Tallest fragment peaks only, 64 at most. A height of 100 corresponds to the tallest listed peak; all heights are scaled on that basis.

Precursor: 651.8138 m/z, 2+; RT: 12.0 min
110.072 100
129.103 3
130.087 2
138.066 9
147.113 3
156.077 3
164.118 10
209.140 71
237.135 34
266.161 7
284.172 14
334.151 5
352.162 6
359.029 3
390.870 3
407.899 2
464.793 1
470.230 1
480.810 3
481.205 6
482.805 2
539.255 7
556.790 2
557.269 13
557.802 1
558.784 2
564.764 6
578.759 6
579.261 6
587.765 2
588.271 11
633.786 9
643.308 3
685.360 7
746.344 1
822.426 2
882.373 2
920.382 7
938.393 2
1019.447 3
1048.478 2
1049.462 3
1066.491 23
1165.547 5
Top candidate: HVDEHKSGEHK 0.99
Elemental formula: C54H83N19O19 | Mass error: +1.4 ppm | Intensity explained: 81% | Bonds covered: 9 of 10 | Protein match: Dehydrin HIRD11 (HIRD11, Q9SLJ2) | Organism: Arabidopsis thaliana
Interpreted peaks:
110.072 imm. H
129.103 y1-18
130.087 y1-17
147.113 y1
209.140 a2
237.135 b2
266.161 y2-18
284.172 y2
334.151 b3-18
352.162 b3
470.230 y4
481.205 b4
539.255 y5-18
557.269 y5
578.759 b10(2+)
579.261 b10(2+) isotope
643.308 prec-17(2+)
685.360 y6
822.426 y7
1019.447 b9
1048.478 y9-18
1049.462 y9-17
1066.491 y9
1165.547 y10

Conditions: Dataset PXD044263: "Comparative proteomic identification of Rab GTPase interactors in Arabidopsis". Taxonomy: Arabidopsis thaliana. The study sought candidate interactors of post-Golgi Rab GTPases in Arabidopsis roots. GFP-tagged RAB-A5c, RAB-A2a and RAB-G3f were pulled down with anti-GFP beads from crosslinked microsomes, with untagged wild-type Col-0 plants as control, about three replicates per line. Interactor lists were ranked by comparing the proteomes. Sample details: strain: Col-0; material: roots; treatment: naphthyl acetic acid; dose: 5 µM; time: 3 days after treatment (17 days growth); medium: 0.3x Murashige and Skoog, 1% sucrose, liquid; extract: anti-GFP co-immunoprecipitation of crosslinked microsomes. Digest: trypsin. The spectra were recorded on Q Exactive.